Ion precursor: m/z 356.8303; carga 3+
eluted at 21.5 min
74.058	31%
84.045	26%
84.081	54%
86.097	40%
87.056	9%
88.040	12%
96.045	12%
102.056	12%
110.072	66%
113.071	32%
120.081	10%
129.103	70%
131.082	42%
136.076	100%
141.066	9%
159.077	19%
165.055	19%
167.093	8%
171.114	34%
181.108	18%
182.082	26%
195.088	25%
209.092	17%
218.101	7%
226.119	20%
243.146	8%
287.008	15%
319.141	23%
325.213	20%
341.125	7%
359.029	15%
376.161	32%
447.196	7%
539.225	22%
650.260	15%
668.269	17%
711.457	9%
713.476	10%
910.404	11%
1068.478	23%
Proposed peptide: GTNKEYGHY [99%]
Monoisotopic mass: 1067.4672 Da
Matched intensity: 58%
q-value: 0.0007
Organism: Homo sapiens
Measured neutral mass: 1067.469 Da
Annotated peaks:
y1 +Y 182.08
y2 +H 319.14
y3 +G 376.16
y4 +Y 539.23
y5 +E 668.27
y7 +NK 910.40
b2 +GT 159.08
y5-H2O 650.26
y7-NH3^2 447.20
b2-H2O 141.07
a2 131.08
parent 1068.48
internal GH-CO 167.09
internal GH 195.09
internal NK 243.15
immonium E-H2O 84.05
immonium K-NH3 84.08
immonium N 87.06
immonium E 102.06
immonium H 110.07
immonium Y 136.08

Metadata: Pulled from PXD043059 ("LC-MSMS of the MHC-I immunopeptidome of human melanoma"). The biological material was derived from Homo sapiens. Sample conditions: extract: MHC class I immunoprecipitated peptides. Proteolytic digestion was not part of the sample preparation. MS/MS acquired on orbitrap.